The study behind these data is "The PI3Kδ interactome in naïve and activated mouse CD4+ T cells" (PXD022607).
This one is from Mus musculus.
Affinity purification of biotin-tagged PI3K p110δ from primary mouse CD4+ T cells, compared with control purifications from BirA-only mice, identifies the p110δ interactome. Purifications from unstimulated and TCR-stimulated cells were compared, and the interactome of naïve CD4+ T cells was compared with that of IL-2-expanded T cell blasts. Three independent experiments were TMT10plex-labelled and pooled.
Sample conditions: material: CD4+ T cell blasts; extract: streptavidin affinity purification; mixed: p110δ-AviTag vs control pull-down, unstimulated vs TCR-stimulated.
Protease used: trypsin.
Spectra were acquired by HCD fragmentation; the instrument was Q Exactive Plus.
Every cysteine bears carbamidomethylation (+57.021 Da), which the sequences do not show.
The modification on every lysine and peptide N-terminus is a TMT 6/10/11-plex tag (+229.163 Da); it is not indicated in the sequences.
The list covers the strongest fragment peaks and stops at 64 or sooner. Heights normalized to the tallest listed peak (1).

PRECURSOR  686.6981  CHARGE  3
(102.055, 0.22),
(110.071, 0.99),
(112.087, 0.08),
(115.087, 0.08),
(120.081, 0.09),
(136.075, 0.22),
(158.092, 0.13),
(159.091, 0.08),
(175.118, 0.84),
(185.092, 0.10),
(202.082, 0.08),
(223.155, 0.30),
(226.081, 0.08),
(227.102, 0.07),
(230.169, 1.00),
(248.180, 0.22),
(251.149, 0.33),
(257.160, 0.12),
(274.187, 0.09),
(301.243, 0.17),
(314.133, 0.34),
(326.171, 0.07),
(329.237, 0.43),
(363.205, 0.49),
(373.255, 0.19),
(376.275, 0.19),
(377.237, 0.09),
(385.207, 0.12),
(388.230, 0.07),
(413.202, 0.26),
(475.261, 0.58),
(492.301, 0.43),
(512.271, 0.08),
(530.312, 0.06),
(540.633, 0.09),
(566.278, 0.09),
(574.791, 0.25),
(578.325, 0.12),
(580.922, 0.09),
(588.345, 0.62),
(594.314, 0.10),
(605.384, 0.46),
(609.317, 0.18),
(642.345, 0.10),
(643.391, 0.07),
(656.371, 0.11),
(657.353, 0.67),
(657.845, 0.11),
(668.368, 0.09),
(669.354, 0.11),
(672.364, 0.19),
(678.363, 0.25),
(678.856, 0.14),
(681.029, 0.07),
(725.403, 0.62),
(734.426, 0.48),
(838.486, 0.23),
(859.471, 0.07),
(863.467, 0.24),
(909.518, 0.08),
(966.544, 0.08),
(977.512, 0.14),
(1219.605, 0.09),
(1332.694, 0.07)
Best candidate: VYLEENNGALHISNVR as its M+1 isotope [likely]; or VYLEENDGALHISNVR [unlikely]
The evidence is split between these peptides.
Ion assignments, assuming the first:
- cleaved tag, 230.17
- immonium H, 110.07
- y1, 175.12
- y6, 725.40
- y5, 588.35
- y4, 475.26
- y6^2, 363.21
- b4, 734.43
- b3, 605.38
- b2, 492.30
- b1, 329.24
- LH internal, 251.15
- LH-28 internal, 223.16
- b5, 863.47
- y7, 838.49
- immonium E, 102.06
- immonium Y, 136.08
- a1, 301.24
- b6, 977.51
- y1-17, 158.09
- y2-17, 257.16
- y2, 274.19
- b9, 1219.61
- y9, 966.54
- immonium R-17, 112.09
- SN internal, 202.08
- y8, 909.52
- b10, 1332.69
- y3, 388.23